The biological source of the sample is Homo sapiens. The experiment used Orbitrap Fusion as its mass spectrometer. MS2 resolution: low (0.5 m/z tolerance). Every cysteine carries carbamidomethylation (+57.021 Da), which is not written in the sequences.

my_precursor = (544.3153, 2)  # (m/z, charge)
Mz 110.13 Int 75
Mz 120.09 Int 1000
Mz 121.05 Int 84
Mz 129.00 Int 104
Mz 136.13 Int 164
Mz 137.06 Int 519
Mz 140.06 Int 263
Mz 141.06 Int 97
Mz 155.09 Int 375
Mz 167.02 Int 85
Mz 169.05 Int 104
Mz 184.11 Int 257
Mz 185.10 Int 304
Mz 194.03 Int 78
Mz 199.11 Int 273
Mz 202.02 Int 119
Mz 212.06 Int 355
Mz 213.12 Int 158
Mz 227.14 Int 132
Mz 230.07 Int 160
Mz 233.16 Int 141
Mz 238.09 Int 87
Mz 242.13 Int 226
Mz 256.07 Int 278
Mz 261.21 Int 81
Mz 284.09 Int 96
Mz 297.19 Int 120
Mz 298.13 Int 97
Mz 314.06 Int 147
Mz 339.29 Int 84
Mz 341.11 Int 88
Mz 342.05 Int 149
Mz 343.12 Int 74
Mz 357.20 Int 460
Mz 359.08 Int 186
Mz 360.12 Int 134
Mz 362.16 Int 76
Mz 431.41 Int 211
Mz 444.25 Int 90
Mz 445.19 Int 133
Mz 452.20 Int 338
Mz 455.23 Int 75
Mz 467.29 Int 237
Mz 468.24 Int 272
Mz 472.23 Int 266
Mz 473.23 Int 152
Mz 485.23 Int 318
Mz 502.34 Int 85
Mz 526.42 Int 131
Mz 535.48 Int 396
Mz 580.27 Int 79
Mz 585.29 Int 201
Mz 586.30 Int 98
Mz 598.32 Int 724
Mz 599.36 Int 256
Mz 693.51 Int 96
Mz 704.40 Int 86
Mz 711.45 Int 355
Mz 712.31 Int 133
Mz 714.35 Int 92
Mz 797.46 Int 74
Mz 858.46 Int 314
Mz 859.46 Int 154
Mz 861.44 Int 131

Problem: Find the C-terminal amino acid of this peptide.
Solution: K (lysine).

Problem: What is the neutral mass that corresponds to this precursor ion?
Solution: 1086.616 Da, found by subtracting 1.00728 from the m/z and multiplying the difference by 2.

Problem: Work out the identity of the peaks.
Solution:
mz,ion
155.09,y1 +K[Label:13C(6)15N(2)]
256.07,y2 +T
357.20,y3 +T
485.23,y4 +Q
598.32,y5 +L
711.45,y6 +L
858.46,y7 +F
230.07,b2 +QT
137.06,y1-H2O
238.09,y2-H2O
468.24,y4-NH3
580.27,y5-H2O
212.06,b2-H2O
359.08,b3-H2O
472.23,b4-H2O
585.29,b5-H2O
714.35,b6-NH3
202.02,a2
535.48,precursor-H2O^2
120.09,imm. F
599.36,y5 13C
712.31,y6 13C
859.46,y7 13C

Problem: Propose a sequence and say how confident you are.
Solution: QTFLLQTTK[Label:13C(6)15N(2)]
Estimated confidence: high

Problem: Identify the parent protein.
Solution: Metastasis-associated protein MTA2 (MTA2, O94776), residues 452 to 460.

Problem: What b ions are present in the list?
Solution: b2.

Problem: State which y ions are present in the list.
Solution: y1, y2, y3, y4, y5, y6 and y7.

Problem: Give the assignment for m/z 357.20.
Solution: What appears at m/z 357.20 is y3, namely the last 3 residues (TTK), charge 1+.